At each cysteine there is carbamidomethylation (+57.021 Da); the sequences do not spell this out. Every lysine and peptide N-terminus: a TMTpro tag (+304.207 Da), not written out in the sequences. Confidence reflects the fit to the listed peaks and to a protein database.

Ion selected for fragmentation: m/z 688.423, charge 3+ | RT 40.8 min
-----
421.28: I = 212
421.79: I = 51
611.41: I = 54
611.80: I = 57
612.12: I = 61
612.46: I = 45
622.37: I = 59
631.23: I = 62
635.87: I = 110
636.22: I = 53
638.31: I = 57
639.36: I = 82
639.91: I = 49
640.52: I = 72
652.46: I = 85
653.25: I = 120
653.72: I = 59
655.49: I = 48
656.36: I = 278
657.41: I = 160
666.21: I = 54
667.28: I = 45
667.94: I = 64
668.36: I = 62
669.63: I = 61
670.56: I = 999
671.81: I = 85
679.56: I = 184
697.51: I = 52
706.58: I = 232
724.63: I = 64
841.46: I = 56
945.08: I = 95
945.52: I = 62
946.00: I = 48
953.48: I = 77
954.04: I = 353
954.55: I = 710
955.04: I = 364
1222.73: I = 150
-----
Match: KEAVADKPHR
Match confidence: very weak, 30%
Identified fragments:
ion	m/z
y4(2+)	421.28
b6	1222.73
b9(2+)	945.08
b6(2+)	612.12
y4	841.46

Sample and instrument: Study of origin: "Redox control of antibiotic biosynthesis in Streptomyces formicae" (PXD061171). The sample derives from Streptomyces formicae. Recorded for this sample: material: whole-cell biomass; medium: SFM agar; time: 5 days growth. Digestion enzyme: trypsin. MS/MS on Orbitrap Eclipse, fragmentation by CID. MS2 resolution: low (0.5 m/z tolerance).